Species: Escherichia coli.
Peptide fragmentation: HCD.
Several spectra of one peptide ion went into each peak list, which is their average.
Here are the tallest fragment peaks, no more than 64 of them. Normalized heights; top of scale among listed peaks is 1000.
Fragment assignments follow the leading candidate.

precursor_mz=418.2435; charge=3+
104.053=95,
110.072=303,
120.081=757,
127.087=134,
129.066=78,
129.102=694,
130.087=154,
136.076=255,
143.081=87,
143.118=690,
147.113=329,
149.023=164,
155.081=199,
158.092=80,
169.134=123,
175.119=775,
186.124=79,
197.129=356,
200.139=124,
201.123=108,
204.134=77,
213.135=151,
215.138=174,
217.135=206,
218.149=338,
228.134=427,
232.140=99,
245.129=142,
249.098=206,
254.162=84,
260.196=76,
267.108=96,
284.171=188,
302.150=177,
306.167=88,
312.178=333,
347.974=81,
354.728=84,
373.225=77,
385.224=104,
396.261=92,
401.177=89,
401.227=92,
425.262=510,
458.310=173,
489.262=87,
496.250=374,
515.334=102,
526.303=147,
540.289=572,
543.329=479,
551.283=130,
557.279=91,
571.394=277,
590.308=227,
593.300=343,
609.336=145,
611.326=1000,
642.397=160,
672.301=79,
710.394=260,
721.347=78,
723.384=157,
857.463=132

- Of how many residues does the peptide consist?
  It contains 11 residues.

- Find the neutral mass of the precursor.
  Multiplying (m/z − 1.00728) by 3 gives a neutral mass of 1251.709 Da.

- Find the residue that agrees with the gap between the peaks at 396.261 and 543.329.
  The gap is 147.068, which matches phenylalanine (F), residue mass 147.068.

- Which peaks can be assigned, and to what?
  175.119 y1 +R; 312.178 y2 +H; 425.262 y3 +I; 213.135 y3(2+); 540.289 y4 +D; 611.326 y5 +A; 306.167 y5(2+); 710.394 y6 +V; 857.463 y7 +F; 396.261 b4; 543.329 b5 +F; 642.397 b6 +V; 158.092 y1-NH3; 526.303 b5-NH3; 515.334 a5; 127.087 internal GP-CO; 155.081 internal GP; 217.135 internal PF-CO; 245.129 internal PF; 302.150 internal GPF; 110.072 Imm-H; 120.081 Imm-F

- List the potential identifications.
  KLGPFVADIHR, near certain, 99%

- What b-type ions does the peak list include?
  b4, b5 and b6.

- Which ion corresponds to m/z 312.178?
  The ion at m/z 312.178 is y2, corresponding to the last 2 residues (HR), charge 1+.

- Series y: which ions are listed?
  y1, y2, y3, y4, y5, y6 and y7.